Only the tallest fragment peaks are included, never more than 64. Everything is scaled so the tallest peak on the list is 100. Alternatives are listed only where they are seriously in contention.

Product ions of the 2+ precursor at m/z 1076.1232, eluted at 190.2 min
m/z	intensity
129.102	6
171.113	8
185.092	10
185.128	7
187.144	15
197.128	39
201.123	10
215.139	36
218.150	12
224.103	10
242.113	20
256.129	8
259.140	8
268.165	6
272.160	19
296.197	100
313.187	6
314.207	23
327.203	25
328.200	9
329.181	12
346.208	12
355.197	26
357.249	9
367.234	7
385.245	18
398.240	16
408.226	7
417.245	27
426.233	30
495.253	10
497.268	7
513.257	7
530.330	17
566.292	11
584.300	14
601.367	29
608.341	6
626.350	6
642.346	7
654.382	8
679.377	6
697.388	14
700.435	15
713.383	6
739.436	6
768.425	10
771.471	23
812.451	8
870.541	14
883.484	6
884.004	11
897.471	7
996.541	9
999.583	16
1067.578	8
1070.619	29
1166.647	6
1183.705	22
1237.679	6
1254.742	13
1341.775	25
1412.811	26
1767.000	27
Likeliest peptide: LTVAPSGLASALAEVAVALAQAK
How sure: near certain, 99%
Molecular formula: C96H167N25O30
Theoretical neutral mass: 2150.2311 Da
Error: +0.4 ppm
Share of listed intensity explained: 79%
Backbone bonds with an ion: 18 of 22
Residues whose order the peaks leave open: L1-T2, P5-G7, A22-K23
Identified fragments:
129.102	6	y1-H2O
171.113	8	internal-VA
185.092	10	internal-PS
185.128	7	internal-LA
187.144	15	a2
197.128	39	b2-H2O
201.123	10	y2-NH3
215.139	36	b2
218.150	12	y2
224.103	10	internal-PSG-H2O
242.113	20	internal-PSG
256.129	8	internal-APS
259.140	8	unassigned
268.165	6	internal-VAP
272.160	19	internal-TVA
296.197	100	b3-H2O
313.187	6	internal-LAQ
314.207	23	b3
327.203	25	unassigned
328.200	9	y3-H2O
329.181	12	y3-NH3
346.208	12	y3
355.197	26	internal-VAPS
357.249	9	a4
367.234	7	b4-H2O
385.245	18	b4
398.240	16	unassigned
408.226	7	unassigned
417.245	27	y4
426.233	30	internal-PSGLA
495.253	10	unassigned
497.268	7	unassigned
513.257	7	unassigned
530.330	17	y5
566.292	11	unassigned
584.300	14	unassigned
601.367	29	y6
608.341	6	b7-H2O
626.350	6	b7
642.346	7	unassigned
654.382	8	unassigned
679.377	6	unassigned
697.388	14	unassigned
700.435	15	y7
713.383	6	unassigned
739.436	6	b8
768.425	10	unassigned
771.471	23	y8
812.451	8	unassigned
870.541	14	y9
883.484	6	unassigned
884.004	11	y19^2
897.471	7	unassigned
996.541	9	unassigned
999.583	16	y10
1067.578	8	unassigned
1070.619	29	y11
1166.647	6	unassigned
1183.705	22	y12
1237.679	6	unassigned
1254.742	13	y13
1341.775	25	y14
1412.811	26	y15
1767.000	27	y19

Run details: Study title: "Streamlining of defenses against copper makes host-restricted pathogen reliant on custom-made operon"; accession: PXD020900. In terms of species, the sample is from Bordetella bronchiseptica. Conditions of this sample: material: cells; medium: Stainer-Scholte medium. Proteins were subjected to digestion with trypsin. Mass spectrometer used: Q Exactive.